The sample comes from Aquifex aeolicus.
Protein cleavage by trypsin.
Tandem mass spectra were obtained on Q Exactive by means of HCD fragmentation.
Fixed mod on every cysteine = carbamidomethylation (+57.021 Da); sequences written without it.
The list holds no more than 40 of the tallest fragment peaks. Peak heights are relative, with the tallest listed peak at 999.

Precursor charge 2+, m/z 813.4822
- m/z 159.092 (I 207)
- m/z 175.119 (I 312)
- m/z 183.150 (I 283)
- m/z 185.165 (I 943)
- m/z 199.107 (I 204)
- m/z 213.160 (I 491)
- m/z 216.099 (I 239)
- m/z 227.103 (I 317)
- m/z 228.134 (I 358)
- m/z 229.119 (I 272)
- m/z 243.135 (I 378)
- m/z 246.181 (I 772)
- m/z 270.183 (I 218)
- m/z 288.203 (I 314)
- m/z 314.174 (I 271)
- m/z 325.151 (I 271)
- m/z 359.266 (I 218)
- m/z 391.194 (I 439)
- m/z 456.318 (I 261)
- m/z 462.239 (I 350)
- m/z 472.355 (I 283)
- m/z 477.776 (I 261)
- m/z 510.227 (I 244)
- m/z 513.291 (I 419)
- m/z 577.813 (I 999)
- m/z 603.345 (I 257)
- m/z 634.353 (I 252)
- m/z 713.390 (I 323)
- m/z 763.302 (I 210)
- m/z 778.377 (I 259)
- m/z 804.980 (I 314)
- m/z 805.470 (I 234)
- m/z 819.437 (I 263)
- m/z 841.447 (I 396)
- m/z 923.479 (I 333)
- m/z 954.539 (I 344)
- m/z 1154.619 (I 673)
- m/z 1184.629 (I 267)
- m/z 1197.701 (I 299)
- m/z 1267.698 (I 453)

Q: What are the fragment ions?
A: y2 at 246.181; y3 at 359.266; y4 at 472.355; b8 at 713.390; b9 at 841.447; b10 at 954.539; b10++ at 477.776; b11++ at 513.291; b12 at 1154.619; b12++ at 577.813; b13 at 1267.698; b13++ at 634.353; p-NH3++ at 804.980; internal-LV-CO at 185.165; internal-LV at 213.160; internal-TN at 216.099; internal-VQ at 228.134; internal-EL at 243.135; internal-IAE at 314.174

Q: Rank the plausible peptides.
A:
#1 KGAATNAVQIAELLVK (very strong)

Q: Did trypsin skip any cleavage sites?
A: After K1; 1 in total.

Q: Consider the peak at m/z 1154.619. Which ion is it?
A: The ion b12 accounts for m/z 1154.619: the first 12 residues (KGAATNAVQIAE), charge 1+.

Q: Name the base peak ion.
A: The peak at m/z 577.813 is b12++: the first 12 residues (KGAATNAVQIAE), charge 2+.